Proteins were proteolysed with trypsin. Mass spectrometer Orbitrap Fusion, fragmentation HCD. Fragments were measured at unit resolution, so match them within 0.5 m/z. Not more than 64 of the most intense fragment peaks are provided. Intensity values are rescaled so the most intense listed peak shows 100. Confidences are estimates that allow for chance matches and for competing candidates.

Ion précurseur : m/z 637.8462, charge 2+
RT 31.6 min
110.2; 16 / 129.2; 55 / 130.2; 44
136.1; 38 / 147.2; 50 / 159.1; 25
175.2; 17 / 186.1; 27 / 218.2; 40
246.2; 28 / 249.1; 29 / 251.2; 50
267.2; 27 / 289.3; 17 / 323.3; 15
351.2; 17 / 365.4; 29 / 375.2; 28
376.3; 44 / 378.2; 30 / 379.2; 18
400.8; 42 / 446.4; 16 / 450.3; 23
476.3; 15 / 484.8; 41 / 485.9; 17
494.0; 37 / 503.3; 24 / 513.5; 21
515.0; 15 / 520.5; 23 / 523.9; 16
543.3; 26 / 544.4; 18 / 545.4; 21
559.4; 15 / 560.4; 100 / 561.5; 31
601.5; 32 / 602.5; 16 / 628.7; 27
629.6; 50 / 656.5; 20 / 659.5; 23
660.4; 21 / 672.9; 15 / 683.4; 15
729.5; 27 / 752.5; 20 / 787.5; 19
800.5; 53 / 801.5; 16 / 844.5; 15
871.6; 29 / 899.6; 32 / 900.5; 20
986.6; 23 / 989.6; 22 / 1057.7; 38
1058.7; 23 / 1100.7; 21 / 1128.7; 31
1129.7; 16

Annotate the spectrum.
ion	m/z
y1	147.2
y2	218.2
y3	289.3
y4	376.3
y9	900.5
b3	375.2
b5	601.5
b6	729.5
b7	800.5
b7 2+	400.8
b8	899.6
b9	986.6
b9 2+	494.0
b10	1057.7
b11	1128.7
y7-H2O	656.5
a1	129.2
a8	871.6
a11 or y11-H2O	1100.7
b5 M+1	602.5
b7 M+1	801.5
b10 M+1	1058.7
b11 M+1	1129.7

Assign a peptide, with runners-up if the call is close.
* RFAPEQAVSAAK, 0.99